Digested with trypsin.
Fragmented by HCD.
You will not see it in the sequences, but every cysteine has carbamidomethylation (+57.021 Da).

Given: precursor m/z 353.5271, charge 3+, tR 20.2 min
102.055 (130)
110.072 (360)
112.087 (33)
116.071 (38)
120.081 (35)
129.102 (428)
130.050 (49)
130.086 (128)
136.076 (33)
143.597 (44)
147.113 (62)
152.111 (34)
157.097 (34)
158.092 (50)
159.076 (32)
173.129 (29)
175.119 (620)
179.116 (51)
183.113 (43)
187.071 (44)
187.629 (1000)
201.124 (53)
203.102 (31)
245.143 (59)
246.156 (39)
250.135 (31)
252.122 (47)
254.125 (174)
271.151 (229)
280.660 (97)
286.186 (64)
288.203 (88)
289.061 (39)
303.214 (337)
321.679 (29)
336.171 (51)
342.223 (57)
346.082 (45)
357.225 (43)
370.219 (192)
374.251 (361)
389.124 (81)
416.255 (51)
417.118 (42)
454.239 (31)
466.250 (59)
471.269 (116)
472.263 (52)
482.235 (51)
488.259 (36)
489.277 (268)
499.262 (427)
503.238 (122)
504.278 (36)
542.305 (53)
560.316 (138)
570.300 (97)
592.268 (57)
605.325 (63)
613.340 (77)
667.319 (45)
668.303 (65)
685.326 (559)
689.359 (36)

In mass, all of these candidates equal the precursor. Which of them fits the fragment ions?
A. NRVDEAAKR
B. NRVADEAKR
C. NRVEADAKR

Option C. b and y ion matches: 9 for A, 9 for B and 16 for C.

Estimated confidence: 99%
Fragment ions:
| m/z | ion |
|---|---|
| 102.055 | imm. E |
| 112.087 | imm. R-NH3 |
| 143.597 | y2-NH3++ |
| 152.111 | y2++ |
| 158.092 | y1-NH3 |
| 159.076 | int AD-CO |
| 175.119 | y1 |
| 179.116 | y3-NH3++ |
| 187.071 | int AD |
| 187.629 | y3++ |
| 245.143 | y4++ |
| 250.135 | b4++ |
| 254.125 | b2-NH3 |
| 271.151 | b2 |
| 280.660 | y5++ |
| 286.186 | y2-NH3 |
| 303.214 | y2 |
| 342.223 | a3 |
| 357.225 | y3-NH3 |
| 370.219 | b3 |
| 374.251 | y3 |
| 471.269 | y4-H2O |
| 482.235 | b4-NH3 |
| 489.277 | y4 |
| 499.262 | b4 |
| 542.305 | y5-H2O |
| 560.316 | y5 |
| 570.300 | b5 |
| 667.319 | b6-H2O |
| 668.303 | b6-NH3 |
| 685.326 | b6 |
| 689.359 | y6 |